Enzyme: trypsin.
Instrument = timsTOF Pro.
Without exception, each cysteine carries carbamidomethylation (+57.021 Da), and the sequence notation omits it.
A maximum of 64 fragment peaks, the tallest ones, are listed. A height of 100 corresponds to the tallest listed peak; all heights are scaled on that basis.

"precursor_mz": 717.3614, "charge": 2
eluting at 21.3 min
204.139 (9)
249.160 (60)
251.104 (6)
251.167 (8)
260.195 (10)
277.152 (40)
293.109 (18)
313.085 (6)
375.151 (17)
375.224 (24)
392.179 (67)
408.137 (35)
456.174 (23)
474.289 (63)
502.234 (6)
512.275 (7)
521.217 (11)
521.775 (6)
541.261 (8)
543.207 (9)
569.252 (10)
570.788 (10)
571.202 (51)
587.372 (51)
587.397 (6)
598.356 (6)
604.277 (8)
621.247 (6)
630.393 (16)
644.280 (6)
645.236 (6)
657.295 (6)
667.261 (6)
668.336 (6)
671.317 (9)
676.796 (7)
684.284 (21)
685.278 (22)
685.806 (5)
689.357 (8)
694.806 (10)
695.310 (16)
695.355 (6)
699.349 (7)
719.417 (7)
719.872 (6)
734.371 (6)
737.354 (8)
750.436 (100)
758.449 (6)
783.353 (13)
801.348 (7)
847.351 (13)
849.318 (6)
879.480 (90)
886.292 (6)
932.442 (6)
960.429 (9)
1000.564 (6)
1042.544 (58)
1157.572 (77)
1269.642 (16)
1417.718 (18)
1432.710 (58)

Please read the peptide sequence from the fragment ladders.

Precursor record: m/z 717.3614 | charge 2+ | neutral mass 1432.708 Da.

Beginning at water plus a proton (19.018), read the y ions from the C-terminus:
y2 260.195: +241.177 = a mass that would fit K + L/I
y3 375.224: +115.029 = D
y4 474.289: +99.065 = V
y5 587.372: +113.083 = L/I
y6 750.436: +163.064 = Y
y7 879.480: +129.044 = E
y8 1042.544: +163.064 = Y
y9 1157.572: +115.028 = D
Mass difference, last y ion to MH+: 276.14 = a mass that would fit L/I + Y

Beginning at a proton (1.007), read the b ions from the N-terminus:
b2 277.152: +276.145 = a mass that would fit L/I + Y
b3 392.179: +115.027 = D
b5 684.284: +292.105 = a mass that would fit E + Y
b6 847.351: +163.067 = Y
b7 960.429: +113.078 = L/I

Result: [276.145 Da]DYEYLVD[241.177 Da], incomplete where a mass is shown. Leu and Ile weigh the same, so both are written L.

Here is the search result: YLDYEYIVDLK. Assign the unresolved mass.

The gap of 276.145 is YL, calculated 276.147.
The gap of 241.177 is LK, calculated 241.179.
Whole peptide: calculated 1432.713 Da, measured 1432.708.

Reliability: 0.99
Interpreted peaks: a2 = 249.160, y2 = 260.195, b2 = 277.152, internal-YE = 293.109, y3 = 375.224, b3 = 392.179, internal-DYE = 408.137, internal-YEY = 456.174, y4 = 474.289, y8++ = 521.775, internal-DYEY = 571.202, y5 = 587.372, b5 = 684.284, y6 = 750.436, b6 = 847.351, y7 = 879.480, b7 = 960.429, y8 = 1042.544, y9 = 1157.572